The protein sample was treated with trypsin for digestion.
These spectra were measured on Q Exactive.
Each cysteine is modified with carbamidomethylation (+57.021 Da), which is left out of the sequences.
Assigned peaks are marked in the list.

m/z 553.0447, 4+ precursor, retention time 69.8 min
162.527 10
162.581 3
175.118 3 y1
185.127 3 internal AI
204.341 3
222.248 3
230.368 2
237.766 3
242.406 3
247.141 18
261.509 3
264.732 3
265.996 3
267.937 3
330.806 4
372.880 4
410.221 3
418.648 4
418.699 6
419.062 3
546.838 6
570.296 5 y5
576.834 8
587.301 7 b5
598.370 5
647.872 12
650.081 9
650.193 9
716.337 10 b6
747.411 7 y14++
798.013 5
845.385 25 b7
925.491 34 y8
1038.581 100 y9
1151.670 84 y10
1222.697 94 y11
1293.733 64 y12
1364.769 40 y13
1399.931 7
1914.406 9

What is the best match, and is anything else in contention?
- KETEVEEAAAIIAQRPSNPR (secure, 99%)